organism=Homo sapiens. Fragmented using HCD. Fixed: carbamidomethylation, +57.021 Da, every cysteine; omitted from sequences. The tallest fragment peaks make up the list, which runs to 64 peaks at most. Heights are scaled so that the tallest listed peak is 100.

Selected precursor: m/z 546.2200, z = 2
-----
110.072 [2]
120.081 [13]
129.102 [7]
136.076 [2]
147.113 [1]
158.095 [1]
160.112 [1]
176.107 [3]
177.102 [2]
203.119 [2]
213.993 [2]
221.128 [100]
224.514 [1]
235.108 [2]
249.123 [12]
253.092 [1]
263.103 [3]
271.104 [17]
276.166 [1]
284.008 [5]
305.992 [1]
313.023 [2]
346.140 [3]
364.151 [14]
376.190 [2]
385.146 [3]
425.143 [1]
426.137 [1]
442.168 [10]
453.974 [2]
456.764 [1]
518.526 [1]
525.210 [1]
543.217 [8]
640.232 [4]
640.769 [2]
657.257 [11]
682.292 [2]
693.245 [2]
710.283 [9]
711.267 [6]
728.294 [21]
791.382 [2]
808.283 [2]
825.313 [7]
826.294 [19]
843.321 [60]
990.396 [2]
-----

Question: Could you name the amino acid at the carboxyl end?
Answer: The residue is aspartate (D).

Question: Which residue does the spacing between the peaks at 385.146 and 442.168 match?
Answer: A difference of 57.022 is observed; it matches glycine (G), residue mass 57.021.

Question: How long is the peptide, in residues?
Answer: 10 residues.

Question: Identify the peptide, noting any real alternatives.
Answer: TFDANTGNHD
Conf.: 90%

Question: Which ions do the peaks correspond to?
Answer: 221.128 a2; 843.321 y8; 728.294 y7; 826.294 y8-NH3; 271.104 y2; 364.151 b3; 120.081 imm(F); 249.123 b2; 657.257 y6; 442.168 y4; 710.283 y7-H2O; 543.217 y5; 825.313 y8-H2O; 711.267 y7-NH3; 640.232 y6-NH3; 346.140 b3-H2O; 263.103 y5-H2O++; 385.146 y3; 110.072 imm(H); 990.396 y9; 525.210 y5-H2O; 425.143 y4-NH3; 253.092 y2-H2O

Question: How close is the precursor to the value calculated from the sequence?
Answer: -5.6 ppm, based on a calculated m/z of 546.2231.

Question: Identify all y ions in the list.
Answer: y2, y3, y4, y5, y6, y7, y8 and y9.